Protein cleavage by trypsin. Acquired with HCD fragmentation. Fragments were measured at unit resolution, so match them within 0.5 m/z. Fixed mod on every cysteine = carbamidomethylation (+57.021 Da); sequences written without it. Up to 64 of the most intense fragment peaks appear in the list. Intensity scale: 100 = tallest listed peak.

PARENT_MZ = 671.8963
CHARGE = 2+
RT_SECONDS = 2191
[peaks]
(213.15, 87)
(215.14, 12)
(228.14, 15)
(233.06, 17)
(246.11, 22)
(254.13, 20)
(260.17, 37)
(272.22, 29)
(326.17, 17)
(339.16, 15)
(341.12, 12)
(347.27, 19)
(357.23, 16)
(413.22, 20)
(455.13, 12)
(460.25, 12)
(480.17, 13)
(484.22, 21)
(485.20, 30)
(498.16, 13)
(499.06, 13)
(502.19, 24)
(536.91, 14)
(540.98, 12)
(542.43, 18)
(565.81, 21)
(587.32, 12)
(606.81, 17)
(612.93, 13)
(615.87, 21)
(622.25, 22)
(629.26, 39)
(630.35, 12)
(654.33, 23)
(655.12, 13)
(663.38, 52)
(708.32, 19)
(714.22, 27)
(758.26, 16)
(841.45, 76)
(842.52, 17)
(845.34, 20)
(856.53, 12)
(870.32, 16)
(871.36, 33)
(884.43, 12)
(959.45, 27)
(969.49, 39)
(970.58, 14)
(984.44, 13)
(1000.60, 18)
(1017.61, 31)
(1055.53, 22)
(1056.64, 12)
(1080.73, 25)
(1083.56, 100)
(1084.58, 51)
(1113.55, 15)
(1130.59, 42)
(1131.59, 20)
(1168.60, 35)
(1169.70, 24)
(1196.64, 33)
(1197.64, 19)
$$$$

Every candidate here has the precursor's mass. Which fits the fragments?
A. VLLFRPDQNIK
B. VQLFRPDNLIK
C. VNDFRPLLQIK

A, which is VLLFRPDQNIK. Matched b and y ions by option: 18 for A, 10 for B and 7 for C.

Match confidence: 99%
Assigned peaks:
1083.56	b9
213.15	b2
841.45	b7
1084.58	b9 13C
1130.59	y9
969.49	b8
629.26	b5
260.17	y2
1196.64	b10
1017.61	y8
485.20	y4-NH3 or b8 2+
714.22	y6
502.19	y4
1055.53	a9
565.81	y9 2+
484.22	y4-H2O
1131.59	y9 13C
1197.64	b10 13C
708.32	b6-H2O
542.43	b9 2+
842.52	b7 13C
326.17	b3
870.32	y7
1113.55	y9-NH3
970.58	b8 13C
630.35	b5 13C